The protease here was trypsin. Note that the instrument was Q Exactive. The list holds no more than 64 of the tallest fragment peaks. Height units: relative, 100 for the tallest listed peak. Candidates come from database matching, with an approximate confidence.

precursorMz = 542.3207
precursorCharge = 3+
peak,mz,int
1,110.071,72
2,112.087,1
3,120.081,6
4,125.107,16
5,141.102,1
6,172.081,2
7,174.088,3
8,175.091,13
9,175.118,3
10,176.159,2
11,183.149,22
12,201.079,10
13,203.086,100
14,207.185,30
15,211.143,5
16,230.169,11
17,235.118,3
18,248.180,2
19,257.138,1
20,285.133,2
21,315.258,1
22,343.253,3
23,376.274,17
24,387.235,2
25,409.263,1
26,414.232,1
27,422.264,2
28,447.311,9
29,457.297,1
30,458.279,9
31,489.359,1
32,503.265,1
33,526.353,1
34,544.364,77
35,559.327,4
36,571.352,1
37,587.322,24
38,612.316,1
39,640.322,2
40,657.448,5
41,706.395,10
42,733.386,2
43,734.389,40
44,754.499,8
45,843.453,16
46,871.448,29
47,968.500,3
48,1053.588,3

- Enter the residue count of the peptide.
  10 residues in total.

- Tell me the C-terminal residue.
  K, lysine.

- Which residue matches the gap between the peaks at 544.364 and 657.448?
  The gap equals 113.084 and corresponds to leucine or isoleucine (L/I), which has a residue mass of 113.084.

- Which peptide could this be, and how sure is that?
  [TMT6plex]-IDEFHPLPAK[TMT6plex] - 99%

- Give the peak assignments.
  y1 376.274; y2 447.311; y3 544.364; y4 657.448; y5 754.499; b1 343.253; b2 458.279; b3 587.322; b4 734.389; b5 871.448; b6 968.500; y3-18 526.353; a1 315.258; a3 559.327; a4 706.395; a5 843.453; internal-PL-28 183.149; internal-PL 211.143; internal-HP 235.118; internal-FH-28 257.138; internal-FH 285.133; imm(H) 110.071; imm(F) 120.081; whole tag 230.169

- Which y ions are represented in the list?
  y1, y2, y3, y4 and y5.

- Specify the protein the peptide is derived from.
  Transmembrane protein 43 homolog (NEMVEDRAFT_v1g220538, A7T0P6), residues 158 to 167; the same sequence is also encoded elsewhere (other genes: 1).

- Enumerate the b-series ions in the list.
  b1, b2, b3, b4, b5 and b6.